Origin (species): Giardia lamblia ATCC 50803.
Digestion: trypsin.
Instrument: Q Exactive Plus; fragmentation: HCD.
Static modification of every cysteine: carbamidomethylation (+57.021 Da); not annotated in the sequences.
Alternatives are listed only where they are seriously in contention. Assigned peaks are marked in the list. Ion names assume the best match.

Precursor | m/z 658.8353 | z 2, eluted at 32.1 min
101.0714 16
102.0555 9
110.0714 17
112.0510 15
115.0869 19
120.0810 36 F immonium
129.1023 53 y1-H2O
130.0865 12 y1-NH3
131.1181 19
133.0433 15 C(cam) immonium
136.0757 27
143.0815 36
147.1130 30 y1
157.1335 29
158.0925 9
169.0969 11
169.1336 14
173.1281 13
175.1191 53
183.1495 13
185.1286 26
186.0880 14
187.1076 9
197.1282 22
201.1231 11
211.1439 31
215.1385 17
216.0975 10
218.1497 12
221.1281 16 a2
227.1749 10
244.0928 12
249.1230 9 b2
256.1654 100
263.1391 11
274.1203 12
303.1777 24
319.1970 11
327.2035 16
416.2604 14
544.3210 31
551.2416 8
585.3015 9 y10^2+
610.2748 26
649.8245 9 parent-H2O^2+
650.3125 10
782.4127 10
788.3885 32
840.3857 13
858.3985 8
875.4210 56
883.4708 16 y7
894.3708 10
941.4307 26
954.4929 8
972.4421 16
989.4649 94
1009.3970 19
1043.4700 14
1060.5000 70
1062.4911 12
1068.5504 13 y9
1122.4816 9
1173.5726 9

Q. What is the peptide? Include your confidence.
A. FTNATFVCTKK
Posterior probability: 0.99

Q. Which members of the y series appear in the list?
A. y1, y7, y9 and y10.

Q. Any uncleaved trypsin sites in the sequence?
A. The chain stayed uncut after K10, which makes 1.

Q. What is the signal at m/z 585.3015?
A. Assignment for m/z 585.3015: y10^2+, i.e. the last 10 residues (TNATFVCTKK), charge 2+.

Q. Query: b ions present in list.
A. b2.